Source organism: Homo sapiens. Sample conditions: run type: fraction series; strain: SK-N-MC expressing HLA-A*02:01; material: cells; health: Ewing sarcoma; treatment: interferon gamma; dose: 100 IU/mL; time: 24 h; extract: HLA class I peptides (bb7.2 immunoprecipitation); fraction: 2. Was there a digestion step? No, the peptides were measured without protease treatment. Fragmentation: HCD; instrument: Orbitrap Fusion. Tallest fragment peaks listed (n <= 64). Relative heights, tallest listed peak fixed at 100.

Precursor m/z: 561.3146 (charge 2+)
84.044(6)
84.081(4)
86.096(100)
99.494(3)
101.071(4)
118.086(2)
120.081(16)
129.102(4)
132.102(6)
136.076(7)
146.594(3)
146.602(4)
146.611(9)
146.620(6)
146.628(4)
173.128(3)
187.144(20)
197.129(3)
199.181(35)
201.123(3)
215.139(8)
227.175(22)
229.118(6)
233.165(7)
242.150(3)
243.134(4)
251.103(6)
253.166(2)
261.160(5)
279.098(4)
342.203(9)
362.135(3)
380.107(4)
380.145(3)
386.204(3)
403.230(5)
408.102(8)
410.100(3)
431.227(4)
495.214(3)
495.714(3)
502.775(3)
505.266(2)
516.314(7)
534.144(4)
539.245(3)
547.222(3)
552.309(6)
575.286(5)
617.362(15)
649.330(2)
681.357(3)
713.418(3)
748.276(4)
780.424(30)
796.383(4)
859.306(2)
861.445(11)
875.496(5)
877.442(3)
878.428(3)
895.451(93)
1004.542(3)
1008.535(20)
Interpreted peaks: imm. E-H2O (84.044), imm. L/I (86.096), y1 (118.086), imm. Y (136.076), internal-TL-CO (187.144), internal-TL-H2O (197.129), a2 (199.181), internal-TL (215.139), b2 (227.175), y2-H2O (229.118), internal-DY-CO (251.103), internal-DY (279.098), b3 (342.203), internal-DYT-H2O (362.135), internal-DYT (380.145), y3-NH3 (386.204), y3 (403.230), b8^2+ (502.775), b4 (505.266), y4 (516.314), precursor-H2O^2+ (552.309), y5 (617.362), y6 (780.424), b7 (875.496), y7-H2O (877.442), y7-NH3 (878.428), y7 (895.451), b8 (1004.542), y8 (1008.535)
Ranked matches:
* ILDYTLREV [99%]
Modifications: none | Formula: C51H84N12O16 | Calculated mass: 1120.6128 Da | Precursor mass error: +1.6 ppm | Bonds covered: 8 of 8 | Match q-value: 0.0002 | Protein: Oxidized purine nucleoside triphosphate hydrolase (NUDT1, P36639) | Neutral mass: 1120.615 Da | Order not shown by the fragments: none